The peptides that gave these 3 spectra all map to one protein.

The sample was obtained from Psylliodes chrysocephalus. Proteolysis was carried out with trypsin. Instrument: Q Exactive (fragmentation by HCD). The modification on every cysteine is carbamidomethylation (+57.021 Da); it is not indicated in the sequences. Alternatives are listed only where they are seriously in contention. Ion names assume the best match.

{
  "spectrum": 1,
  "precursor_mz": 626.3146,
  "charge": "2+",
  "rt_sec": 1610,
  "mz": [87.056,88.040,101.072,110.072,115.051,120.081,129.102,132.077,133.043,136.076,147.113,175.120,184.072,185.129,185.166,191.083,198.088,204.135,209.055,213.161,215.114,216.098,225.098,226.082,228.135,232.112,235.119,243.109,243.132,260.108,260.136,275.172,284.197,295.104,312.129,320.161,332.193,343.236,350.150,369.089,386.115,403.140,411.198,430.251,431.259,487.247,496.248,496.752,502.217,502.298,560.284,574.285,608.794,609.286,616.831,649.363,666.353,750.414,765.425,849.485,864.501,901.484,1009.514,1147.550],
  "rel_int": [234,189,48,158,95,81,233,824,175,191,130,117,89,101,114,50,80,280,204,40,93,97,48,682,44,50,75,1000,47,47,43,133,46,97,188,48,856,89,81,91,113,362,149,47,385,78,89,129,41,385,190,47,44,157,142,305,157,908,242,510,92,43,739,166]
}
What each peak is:
y1 +K	147.11
y2 +G	204.14
y3 +A	275.17
y4 +G	332.19
y5 +V	431.26
y6 +A	502.30
y7 +F	649.36
y8 +T	750.41
y9 +V	849.49
y10 +C	1009.51
b2 +NQ	243.11
b3 +C	403.14
y1-18	129.10
y10-17^2	496.75
y11-18^2	560.28
b2-18	225.10
b2-17	226.08
b3-17	386.12
a1	87.06
a2	215.11
AVG internal	228.14
CV-28 internal	232.11
CV internal	260.11
TFA internal	320.16
immonium Q	101.07
immonium F	120.08
immonium C(cam)	133.04
Proposed sequence: NQCVTFAVGAGK
How sure: probable

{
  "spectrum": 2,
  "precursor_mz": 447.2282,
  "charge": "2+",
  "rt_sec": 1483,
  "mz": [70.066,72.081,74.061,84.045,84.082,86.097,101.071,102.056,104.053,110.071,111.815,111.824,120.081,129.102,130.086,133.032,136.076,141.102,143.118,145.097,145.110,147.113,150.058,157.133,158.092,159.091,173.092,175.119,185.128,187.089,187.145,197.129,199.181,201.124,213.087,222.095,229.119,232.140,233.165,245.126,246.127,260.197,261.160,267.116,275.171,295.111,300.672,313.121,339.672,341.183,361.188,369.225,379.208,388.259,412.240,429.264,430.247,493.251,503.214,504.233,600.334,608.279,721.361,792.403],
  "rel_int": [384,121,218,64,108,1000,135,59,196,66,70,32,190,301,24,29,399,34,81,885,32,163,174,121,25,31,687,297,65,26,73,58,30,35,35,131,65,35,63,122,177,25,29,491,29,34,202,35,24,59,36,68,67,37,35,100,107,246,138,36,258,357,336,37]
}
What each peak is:
y1 +R	175.12
y2 +G	232.14
y3 +F	379.21
y4 +N	493.25
y5 +D	608.28
y6 +L	721.36
y6^2	361.19
y7 +A	792.40
b2 +TA	173.09
y1-17	158.09
a1	74.06
a2	145.10
AL-28 internal	157.13
AL internal	185.13
LD-28 internal	201.12
LD internal	229.12
immonium L/I	86.10
immonium F	120.08
Proposed sequence: TALDNFGR
How sure: confident

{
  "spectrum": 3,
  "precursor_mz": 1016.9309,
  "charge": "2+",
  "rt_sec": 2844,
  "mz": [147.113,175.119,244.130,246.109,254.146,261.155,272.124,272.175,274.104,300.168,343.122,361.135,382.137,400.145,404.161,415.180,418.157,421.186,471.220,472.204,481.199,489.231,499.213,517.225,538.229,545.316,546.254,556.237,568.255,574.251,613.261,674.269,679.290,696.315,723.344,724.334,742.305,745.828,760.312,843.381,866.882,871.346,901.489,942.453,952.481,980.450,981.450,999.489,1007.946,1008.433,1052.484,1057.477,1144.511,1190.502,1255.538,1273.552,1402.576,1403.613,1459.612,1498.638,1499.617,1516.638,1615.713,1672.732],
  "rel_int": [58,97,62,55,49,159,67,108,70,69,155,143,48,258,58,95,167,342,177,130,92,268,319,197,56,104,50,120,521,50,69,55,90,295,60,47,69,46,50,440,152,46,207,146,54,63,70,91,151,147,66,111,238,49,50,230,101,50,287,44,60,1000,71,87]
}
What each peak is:
y1 +K	147.11
y2 +N	261.16
y3 +C	421.19
y4 +F	568.26
y5 +Q	696.32
y6 +F	843.38
y7 +V	942.45
y8 +D	1057.48
y9 +S	1144.51
y10 +E	1273.55
y12 +GE	1459.61
y13 +G	1516.64
y14 +V	1615.71
y15 +G	1672.73
b3 +SGT	246.11
b4 +D	361.14
b5 +G	418.16
b6 +V	517.23
b7 +G	574.25
b9 +GE	760.31
y2-17	244.13
y3-17	404.16
y5-17	679.29
y10-18	1255.54
y13-18	1498.64
y13-17	1499.62
b4-18	343.12
b5-18	400.15
b6-18	499.21
b7-18	556.24
b8-18	613.26
b9-18	742.31
b10-18	871.35
a6	489.23
a7	546.25
DGV internal	272.12
GTD internal	274.10
Proposed sequence: SGTDGVGGEESDVFQFCNK
How sure: confident

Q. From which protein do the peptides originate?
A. Peroxisomal multifunctional enzyme type 2 (PSYICH_LOCUS8535, A0A9P0GF57).

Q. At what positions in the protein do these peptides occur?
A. TALDNFGR (84-91), SGTDGVGGEESDVFQFCNK (304-322), NQCVTFAVGAGK (441-452).

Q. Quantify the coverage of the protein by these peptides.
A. 39 of 719 residues, which is 5%.